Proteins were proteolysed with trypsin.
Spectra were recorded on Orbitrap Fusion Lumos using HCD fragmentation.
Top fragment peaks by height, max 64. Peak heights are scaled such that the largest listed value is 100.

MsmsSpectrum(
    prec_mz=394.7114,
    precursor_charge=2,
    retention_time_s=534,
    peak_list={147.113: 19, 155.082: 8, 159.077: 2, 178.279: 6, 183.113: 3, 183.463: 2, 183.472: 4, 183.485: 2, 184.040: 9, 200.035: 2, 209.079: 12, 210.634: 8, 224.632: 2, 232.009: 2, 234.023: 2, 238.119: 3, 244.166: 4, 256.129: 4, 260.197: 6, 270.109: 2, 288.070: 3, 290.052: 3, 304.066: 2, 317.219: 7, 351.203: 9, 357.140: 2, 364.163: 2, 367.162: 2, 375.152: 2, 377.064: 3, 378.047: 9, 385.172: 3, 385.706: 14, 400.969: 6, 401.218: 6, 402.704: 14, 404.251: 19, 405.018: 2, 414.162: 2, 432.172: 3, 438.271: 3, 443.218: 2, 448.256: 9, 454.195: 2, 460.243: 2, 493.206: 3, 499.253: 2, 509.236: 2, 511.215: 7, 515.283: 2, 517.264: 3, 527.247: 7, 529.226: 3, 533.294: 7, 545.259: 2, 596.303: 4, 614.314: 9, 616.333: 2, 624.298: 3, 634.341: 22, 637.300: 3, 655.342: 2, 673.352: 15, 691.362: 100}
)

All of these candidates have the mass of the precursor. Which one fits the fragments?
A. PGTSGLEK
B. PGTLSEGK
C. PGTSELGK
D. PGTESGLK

Option D. b and y ions matched to peaks: 6 for A, 6 for B, 7 for C and 11 for D.

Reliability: secure
Fragment assignments: 147.113 [y_1]; 155.082 [b_2]; 159.077 [int. GT]; 238.119 [b_3-H2O]; 256.129 [b_3]; 260.197 [y_2]; 317.219 [y_3]; 367.162 [b_4-H2O]; 375.152 [int. GTES]; 385.172 [b_4]; 385.706 [precursor-H2O^2]; 404.251 [y_4]; 454.195 [b_5-H2O]; 511.215 [b_6-H2O]; 515.283 [y_5-H2O]; 529.226 [b_6]; 533.294 [y_5]; 616.333 [y_6-H2O]; 624.298 [b_7-H2O]; 634.341 [y_6]; 673.352 [y_7-H2O]; 691.362 [y_7]